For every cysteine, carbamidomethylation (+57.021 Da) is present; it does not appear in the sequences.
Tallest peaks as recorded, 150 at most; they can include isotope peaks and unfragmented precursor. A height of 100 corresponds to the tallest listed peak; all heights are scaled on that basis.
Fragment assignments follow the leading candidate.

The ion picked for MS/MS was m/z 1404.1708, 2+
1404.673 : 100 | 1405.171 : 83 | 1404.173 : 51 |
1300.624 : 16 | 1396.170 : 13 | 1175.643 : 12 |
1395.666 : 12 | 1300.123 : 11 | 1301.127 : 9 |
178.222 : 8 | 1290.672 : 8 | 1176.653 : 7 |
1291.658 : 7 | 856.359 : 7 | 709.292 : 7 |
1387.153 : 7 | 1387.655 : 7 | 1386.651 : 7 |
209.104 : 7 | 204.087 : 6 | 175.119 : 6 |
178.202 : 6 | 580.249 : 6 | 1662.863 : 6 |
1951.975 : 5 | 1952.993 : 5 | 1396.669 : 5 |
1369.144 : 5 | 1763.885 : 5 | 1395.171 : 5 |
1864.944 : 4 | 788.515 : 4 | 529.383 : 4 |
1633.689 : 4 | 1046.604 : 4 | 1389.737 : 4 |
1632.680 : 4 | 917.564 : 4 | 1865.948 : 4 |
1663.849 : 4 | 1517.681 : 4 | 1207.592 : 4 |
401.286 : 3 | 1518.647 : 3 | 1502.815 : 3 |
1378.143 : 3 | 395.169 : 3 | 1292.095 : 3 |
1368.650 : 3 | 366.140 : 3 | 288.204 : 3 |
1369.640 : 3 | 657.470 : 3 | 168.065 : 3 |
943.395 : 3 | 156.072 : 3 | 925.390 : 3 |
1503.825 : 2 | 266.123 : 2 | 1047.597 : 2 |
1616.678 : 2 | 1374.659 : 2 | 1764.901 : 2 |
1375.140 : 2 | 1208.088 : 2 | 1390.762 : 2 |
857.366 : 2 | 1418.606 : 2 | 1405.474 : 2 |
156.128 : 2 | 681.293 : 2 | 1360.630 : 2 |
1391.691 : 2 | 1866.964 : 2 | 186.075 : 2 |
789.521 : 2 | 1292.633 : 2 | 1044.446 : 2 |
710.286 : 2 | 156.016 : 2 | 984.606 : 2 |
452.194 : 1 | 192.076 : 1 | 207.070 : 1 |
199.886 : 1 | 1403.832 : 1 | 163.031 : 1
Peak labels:
y_1 +R 175.119
y_2 +L 288.204
y_3 +L 401.286
y_4 +K 529.383
y_5 +K 657.470
y_6 +M 788.515
y_7 +E 917.564
y_8 +E 1046.604
y_9 +E 1175.643
y_10 +D 1290.672
y_11 +V 1389.737
y_12 +L 1502.815
y_13 +C 1662.863
y_14 +T 1763.885
y_15 +T 1864.944
y_16 +S 1951.975
y_22²⁺ 1300.123
y_23²⁺ +H 1368.650
b_2 +AH 209.104
b_3 +G 266.123
b_4 +E 395.169
b_5 +G 452.194
b_6 +Q 580.249
b_7 +E 709.292
b_8 +F 856.359
b_9 +S 943.395
b_10 +T 1044.446
b_13 +TCL 1418.606
b_14 +V 1517.681
b_15 +D 1632.680
b_9-H2O 925.390
a_7 681.293
precursor-H2O²⁺ 1395.171
precursor-NH3²⁺ 1395.666
precursor²⁺ 1404.173
y_6 isotope 789.521
b_8 isotope 857.366
y_9 isotope 1176.653
y_22²⁺ isotope 1300.624
y_22²⁺ 2nd isotope 1301.127
y_23²⁺ isotope 1369.144
y_23²⁺ 2nd isotope 1369.640
precursor-NH3²⁺ isotope 1396.170
precursor-NH3²⁺ 2nd isotope 1396.669
precursor²⁺ isotope 1404.673
precursor²⁺ 2nd isotope 1405.171
y_12 isotope 1503.825
b_15 isotope 1633.689
y_14 isotope 1764.901
y_15 isotope 1865.948
y_15 2nd isotope 1866.964
y_16 isotope 1952.993
Peptide: AHGEGQEFSTTCLVDEEEMKKLLR, 99%
Modified residues: only the fixed ones
Calculated mass: 2806.3266 Da
Precursor mass error: +0.2 ppm
Matched intensity: 81%
Cleavages seen: 23 of 23
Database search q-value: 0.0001
Neutral mass: 2806.327 Da

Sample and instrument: The biological material was derived from Macaca mulatta. Sample conditions: material: depleted plasma; health: cortical injury of primary motor cortex; time: 14 days after injury (before second infusion). Cleavage enzyme: trypsin. Mass spectrometer: Orbitrap Fusion Lumos. Fragmentation method: HCD.